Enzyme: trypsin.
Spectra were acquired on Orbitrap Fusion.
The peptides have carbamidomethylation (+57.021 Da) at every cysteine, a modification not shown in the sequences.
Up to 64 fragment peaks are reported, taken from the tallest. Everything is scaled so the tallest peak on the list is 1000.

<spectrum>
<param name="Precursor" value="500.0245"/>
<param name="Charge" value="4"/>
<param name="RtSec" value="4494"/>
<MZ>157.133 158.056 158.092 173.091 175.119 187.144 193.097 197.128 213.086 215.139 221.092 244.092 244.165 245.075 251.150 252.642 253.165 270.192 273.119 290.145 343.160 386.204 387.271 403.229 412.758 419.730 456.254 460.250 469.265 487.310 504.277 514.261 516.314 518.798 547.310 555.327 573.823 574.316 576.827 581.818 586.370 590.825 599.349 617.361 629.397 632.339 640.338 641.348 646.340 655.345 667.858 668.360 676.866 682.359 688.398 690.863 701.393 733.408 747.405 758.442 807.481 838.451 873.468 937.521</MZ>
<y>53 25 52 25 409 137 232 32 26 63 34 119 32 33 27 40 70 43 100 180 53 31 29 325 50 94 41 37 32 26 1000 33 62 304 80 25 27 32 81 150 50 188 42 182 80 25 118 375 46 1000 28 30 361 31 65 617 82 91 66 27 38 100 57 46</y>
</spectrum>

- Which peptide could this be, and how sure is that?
  LRGEVLRPDGSEAITLDR
Posterior probability: 99%

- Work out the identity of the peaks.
  158.092 = y1-NH3, 175.119 = y1, 187.144 = internal-IT-CO, 197.128 = internal-IT-H2O, 213.086 = internal-PD, 215.139 = internal-IT, 252.642 = y4^2, 253.165 = b2-NH3, 270.192 = b2, 273.119 = y2-NH3, 290.145 = y2, 386.204 = y3-NH3, 403.229 = y3, 412.758 = b7^2, 456.254 = b4, 504.277 = y4, 518.798 = b9^2, 547.310 = b10^2, 555.327 = b5, 581.818 = b11-H2O^2, 590.825 = b11^2, 599.349 = y5-H2O, 617.361 = y5, 646.340 = b12-H2O^2, 655.345 = b12^2, 688.398 = y6, 690.863 = b13^2, 747.405 = b14^2, 807.481 = b7-NH3

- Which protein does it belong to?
  Porphobilinogen deaminase (hemC, Q5LMB4, Ruegeria pomeroyi), residues 271 to 288.

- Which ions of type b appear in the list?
  b2, b4, b5, b7, b9, b10, b11, b12, b13 and b14.

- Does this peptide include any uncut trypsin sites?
  The missed-cleavage count is 1, with no cut after R2.

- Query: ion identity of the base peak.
  Ion: b12^2. m/z: 655.345. Corresponds to the first 12 residues (LRGEVLRPDGSE), charge 2+.